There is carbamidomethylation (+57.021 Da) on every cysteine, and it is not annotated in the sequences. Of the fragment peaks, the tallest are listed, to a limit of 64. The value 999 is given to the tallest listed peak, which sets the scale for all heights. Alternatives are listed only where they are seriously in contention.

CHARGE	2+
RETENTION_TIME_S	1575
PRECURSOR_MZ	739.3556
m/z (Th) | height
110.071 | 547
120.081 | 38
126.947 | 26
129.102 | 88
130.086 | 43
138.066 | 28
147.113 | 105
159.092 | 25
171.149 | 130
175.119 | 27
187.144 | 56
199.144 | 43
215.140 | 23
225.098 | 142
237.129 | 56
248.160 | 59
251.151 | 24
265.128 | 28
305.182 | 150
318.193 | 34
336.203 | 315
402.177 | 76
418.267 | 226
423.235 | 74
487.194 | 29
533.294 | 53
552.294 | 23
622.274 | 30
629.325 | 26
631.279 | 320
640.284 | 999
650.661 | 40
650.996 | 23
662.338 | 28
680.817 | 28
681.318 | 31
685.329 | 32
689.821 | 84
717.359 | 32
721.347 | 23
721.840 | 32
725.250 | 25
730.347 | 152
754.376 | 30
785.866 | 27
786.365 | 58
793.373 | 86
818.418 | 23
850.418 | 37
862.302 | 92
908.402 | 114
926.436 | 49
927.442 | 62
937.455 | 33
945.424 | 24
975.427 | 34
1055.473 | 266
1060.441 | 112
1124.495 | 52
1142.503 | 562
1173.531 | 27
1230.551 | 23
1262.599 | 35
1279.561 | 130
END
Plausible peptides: {"VVHSFDMEDIGTK": "confident"}
Mods: none
Molecular formula: C64H100N16O22S
Calculated monoisotopic mass: 1476.6919 Da
Error: +3.2 ppm
Matched intensity: 82%
Bond coverage: 12 of 12
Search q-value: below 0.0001
Precursor neutral mass: 1476.697 Da
Residues whose order the peaks leave open: none
Matched peaks:
  147.113 y1
  248.160 y2
  305.182 y3
  418.267 y4
  533.294 y5
  662.338 y6
  793.373 y7
  908.402 y8
  1055.473 y9
  1142.503 y10
  1279.561 y11
  640.284 y11^2
  689.821 y12^2
  199.144 b2
  336.203 b3
  423.235 b4
  685.329 b6
  1060.441 b9
  1173.531 b10
  1230.551 b11
  129.102 y1-H2O
  130.086 y1-NH3
  1124.495 y10-H2O
  631.279 y11-H2O^2
  680.817 y12-H2O^2
  318.193 b3-H2O
  552.294 b5-H2O
  171.149 a2
  730.347 p-H2O^2
  225.098 internal HS
  487.194 internal HSFD
  110.071 imm H
  120.081 imm F
  681.318 y12-H2O^2 13C

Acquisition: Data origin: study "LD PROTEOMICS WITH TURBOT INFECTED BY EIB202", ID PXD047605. The biological source of the sample is Scophthalmus maximus. Sample details: material: liver lipid droplets; time: 48 hours post-injection; treatment: PBS injection (control). Proteins were cut into peptides with trypsin. MS instrument: Q Exactive HF | fragmentation: HCD.